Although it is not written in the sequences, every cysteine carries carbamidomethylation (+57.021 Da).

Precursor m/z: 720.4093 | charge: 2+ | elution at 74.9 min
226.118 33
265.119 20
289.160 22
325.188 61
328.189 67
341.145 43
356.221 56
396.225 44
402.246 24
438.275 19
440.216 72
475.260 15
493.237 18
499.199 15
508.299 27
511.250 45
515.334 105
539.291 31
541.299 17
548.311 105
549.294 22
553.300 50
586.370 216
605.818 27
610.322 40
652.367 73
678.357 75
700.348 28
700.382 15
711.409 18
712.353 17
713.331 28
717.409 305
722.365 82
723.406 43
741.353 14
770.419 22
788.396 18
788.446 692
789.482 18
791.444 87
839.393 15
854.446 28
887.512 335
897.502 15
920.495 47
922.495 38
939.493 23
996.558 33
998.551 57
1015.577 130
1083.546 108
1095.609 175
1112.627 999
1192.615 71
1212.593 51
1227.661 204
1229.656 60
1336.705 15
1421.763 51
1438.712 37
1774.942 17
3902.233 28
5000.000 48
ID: IVDPQVAMALLNR
Conf.: very high
Other contenders: none in contention
Molecular formula: C63H110N18O18S
Precursor mass error: +5.2 ppm
Explained intensity: 75%
Cleavages seen: 10 of 12
Order not shown by the fragments: I1-V2, N12-R13
Fragment ions: y10 = 1112.63, y7 = 788.45, y8 = 887.51, y6 = 717.41, y5 = 586.37, y11 = 1227.66, y10-NH3 = 1095.61, y9 = 1015.58, y4 = 515.33, y10-NH3(2+) = 548.31, b6 = 652.37, internal VDPQ = 440.22, b3 = 328.19, internal PQV = 325.19, y9-NH3 = 998.55, b5 = 553.30, internal PQVA = 396.23, b7 = 723.41, internal DPQ = 341.15, internal PQ = 226.12, b8 = 854.45, y11-NH3(2+) = 605.82, y9(2+) = 508.30, y3 = 402.25, y2 = 289.16, prec-H2O(2+) = 711.41, y6-NH3 = 700.38

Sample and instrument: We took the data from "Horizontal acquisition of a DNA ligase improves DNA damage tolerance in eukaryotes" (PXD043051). Sample organism: Adineta vaga. The sample: material: whole animal soluble protein extract. Digest: trypsin. The spectra were recorded on timsTOF Pro.